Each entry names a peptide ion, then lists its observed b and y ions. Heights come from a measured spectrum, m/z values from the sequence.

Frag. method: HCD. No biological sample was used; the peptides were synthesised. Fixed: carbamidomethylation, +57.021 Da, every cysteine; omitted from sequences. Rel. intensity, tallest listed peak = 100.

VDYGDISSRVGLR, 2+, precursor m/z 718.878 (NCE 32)
(175.119,8.0) [y1]; (215.103,2.0) [b2]; (345.224,1.0) [y3]; (444.275,27.0) [y8²⁺]; (501.788,2.0) [y9²⁺]; (530.299,1.0) [y10²⁺]; (550.214,2.0) [b5]; (611.831,100.0) [y11²⁺];
(669.344,3.0) [y12²⁺]; (1262.638,2.0) [b12]

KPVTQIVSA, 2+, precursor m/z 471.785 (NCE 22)
(177.087,100.0) [y2]; (276.155,10.0) [y3]; (277.668,2.0) [b5²⁺]; (325.223,4.0) [b3]; (334.211,14.0) [b6²⁺]; (383.745,26.0) [b7²⁺]; (389.239,1.0) [y4]; (427.261,30.0) [b8²⁺];
(554.330,13.0) [b5]; (618.346,1.0) [y6]; (667.414,51.0) [b6]; (766.482,80.0) [b7]; (853.514,7.0) [b8]

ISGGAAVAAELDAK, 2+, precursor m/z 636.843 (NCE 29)
(147.113,13.0) [y1]; (201.123,43.0) [b2]; (218.150,22.0) [y2]; (258.145,3.0) [b3]; (315.166,8.0) [b4]; (333.177,12.0) [y3]; (386.203,14.0) [b5]; (446.261,13.0) [y4];
(457.241,14.0) [b6]; (536.785,3.0) [y12²⁺]; (556.309,14.0) [b7]; (575.304,14.0) [y5]; (580.301,8.0) [y13²⁺]; (627.346,11.0) [b8]; (646.341,36.0) [y6]; (698.383,2.0) [b9];
(717.378,100.0) [y7]; (816.446,65.0) [y8]; (827.426,5.0) [b10]; (887.483,66.0) [y9]; (940.510,1.0) [b11]; (958.520,17.0) [y10]; (1015.542,15.0) [y11]; (1055.537,5.0) [b12];
(1072.563,71.0) [y12]; (1159.595,58.0) [y13]

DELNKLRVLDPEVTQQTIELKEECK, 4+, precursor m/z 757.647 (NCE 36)
(147.113,73.7) [y1]; (245.077,100.0) [b2]; (307.143,54.4) [y2]; (358.161,24.6) [b3]; (435.246,24.6) [b7²⁺]; (436.186,15.8) [y3]; (524.771,7.0) [y8²⁺]; (541.322,17.5) [b9²⁺];
(565.229,40.4) [y4]; (575.295,10.5) [y9²⁺]; (598.835,96.5) [b10²⁺]; (611.308,17.5) [y15³⁺]; (647.362,7.0) [b11²⁺]; (693.324,49.1) [y5]; (698.379,14.0) [b18³⁺]; (711.883,77.2) [b12²⁺];
(713.383,19.3) [b6]; (753.877,24.6) [y12²⁺]; (761.417,47.4) [b13²⁺]; (803.411,29.8) [y13²⁺]; (806.408,43.8) [y6]; (811.941,21.1) [b14²⁺]; (875.970,10.5) [b15²⁺]; (935.450,47.4) [y7];
(968.552,8.8) [b8]; (1048.534,26.3) [y8]; (1081.636,14.0) [b9]; (1149.582,21.1) [y9]; (1196.663,33.3) [b10]

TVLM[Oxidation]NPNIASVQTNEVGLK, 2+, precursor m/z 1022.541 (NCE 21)
(314.207,8.3) [b3]; (317.218,41.7) [y3]; (416.287,16.7) [y4]; (461.243,25.0) [b4]; (575.286,58.3) [b5]; (659.372,8.3) [y6]; (735.402,8.3) [y14²⁺]; (760.420,25.0) [y7];
(792.423,8.3) [y15²⁺]; (865.941,33.3) [y16²⁺]; (888.479,50.0) [y8]; (899.466,41.7) [b8]; (922.483,75.0) [y17²⁺]; (970.503,33.3) [b9]; (987.547,25.0) [y9]; (1057.535,8.3) [b10];
(1074.579,75.0) [y10]; (1145.616,91.7) [y11]; (1156.603,16.7) [b11]; (1258.700,8.3) [y12]; (1469.796,100.0) [y14]; (1583.839,25.0) [y15]

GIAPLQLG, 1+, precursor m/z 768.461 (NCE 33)
(171.113,5.0) [b2]; (242.150,19.0) [b3]; (317.182,16.0) [y3]; (339.203,100.0) [b4]; (430.266,3.0) [y4]; (452.287,26.0) [b5]; (527.319,43.0) [y5]; (580.345,8.0) [b6];
(598.356,8.0) [y6]; (693.429,5.0) [b7]

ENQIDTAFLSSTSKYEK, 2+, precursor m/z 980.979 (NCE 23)
(147.113,25.0) [y1]; (276.155,16.7) [y2]; (372.151,83.3) [b3]; (439.219,50.0) [y3]; (485.235,41.7) [b4]; (600.262,33.3) [b5]; (654.346,16.7) [y5]; (701.310,16.7) [b6];
(772.347,33.3) [b7]; (795.406,16.7) [y14²⁺]; (842.425,50.0) [y7]; (843.404,33.3) [b15²⁺]; (859.436,50.0) [y15²⁺]; (907.926,16.7) [b16²⁺]; (916.457,33.3) [y16²⁺]; (919.416,33.3) [b8];
(929.457,83.3) [y8]; (1032.500,33.3) [b9]; (1042.542,66.7) [y9]; (1189.610,83.3) [y10]; (1260.647,41.7) [y11]; (1361.695,58.3) [y12]; (1476.722,100.0) [y13]; (1589.806,25.0) [y14]

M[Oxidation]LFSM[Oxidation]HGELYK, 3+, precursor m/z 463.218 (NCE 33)
(147.113,100.0) [y1]; (261.127,17.0) [b2]; (310.176,64.0) [y2]; (373.695,49.0) [y6²⁺]; (408.195,8.0) [b3]; (423.260,26.0) [y3]; (447.213,20.0) [y7²⁺]; (483.196,2.0) [b8²⁺];
(490.729,59.0) [y8²⁺]; (495.227,2.0) [b4]; (552.303,14.0) [y4]; (564.263,43.0) [y9²⁺]; (609.324,90.0) [y5]; (620.805,4.0) [y10²⁺]; (642.263,6.0) [b5]; (746.383,61.0) [y6];
(893.419,5.0) [y7]; (965.386,2.0) [b8]; (980.451,8.0) [y8]

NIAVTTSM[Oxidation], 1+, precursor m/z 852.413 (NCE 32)
(166.053,26.0) [y1]; (228.134,85.0) [b2]; (253.085,67.0) [y2]; (299.171,100.0) [b3]; (354.133,20.0) [y3]; (398.240,24.0) [b4]; (455.181,28.0) [y4]; (499.287,10.0) [b5];
(554.249,7.0) [y5]; (600.335,2.0) [b6]; (625.286,2.0) [y6]

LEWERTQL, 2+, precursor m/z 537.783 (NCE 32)
(132.102,4.0) [y1]; (243.134,22.0) [b2]; (408.206,6.0) [b6²⁺]; (416.719,3.0) [y6²⁺]; (472.235,3.0) [b7²⁺]; (517.309,8.0) [y4]; (646.352,24.0) [y5]; (714.357,2.0) [b5];
(815.405,8.0) [b6]; (832.431,100.0) [y6]; (943.463,6.0) [b7]; (961.474,24.0) [y7]

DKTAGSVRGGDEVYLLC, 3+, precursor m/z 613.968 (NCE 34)
(179.048,100.0) [y1]; (244.129,5.0) [b2]; (292.133,27.0) [y2]; (345.177,2.0) [b3]; (405.217,1.0) [y3]; (522.757,1.0) [b11²⁺]; (587.278,8.0) [b12²⁺]; (636.813,15.0) [b13²⁺];
(718.344,11.0) [b14²⁺]; (774.886,3.0) [b15²⁺]

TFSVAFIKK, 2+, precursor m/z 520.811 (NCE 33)
(147.113,14.0) [y1]; (249.123,29.0) [b2]; (275.208,23.0) [y2]; (336.155,8.0) [b3]; (388.292,9.0) [y3]; (396.753,3.0) [y7²⁺]; (470.287,7.0) [y8²⁺]; (506.261,1.0) [b5];
(535.360,13.0) [y4]; (606.397,28.0) [y5]; (705.466,18.0) [y6]; (792.498,100.0) [y7]; (939.566,5.0) [y8]

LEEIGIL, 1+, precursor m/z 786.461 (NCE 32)
(132.102,2.0) [y1]; (243.134,76.0) [b2]; (245.186,6.0) [y2]; (302.207,3.0) [y3]; (372.177,100.0) [b3]; (415.292,5.0) [y4]; (485.261,6.0) [b4]; (542.282,29.0) [b5];
(655.366,5.0) [b6]

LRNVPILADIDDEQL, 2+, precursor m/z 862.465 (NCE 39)
(132.102,11.0) [y1]; (260.160,8.0) [y2]; (270.192,11.0) [b2]; (384.235,33.0) [b3]; (403.766,6.0) [b7²⁺]; (439.285,4.0) [b8²⁺]; (483.304,33.0) [b4]; (496.798,1.0) [b9²⁺];
(580.357,5.0) [b5]; (693.441,49.0) [b6]; (806.525,29.0) [b7]; (877.562,19.0) [b8]; (992.589,100.0) [b9]; (1105.673,4.0) [b10]; (1220.700,20.0) [b11]; (1335.727,39.0) [b12];
(1464.769,8.0) [b13]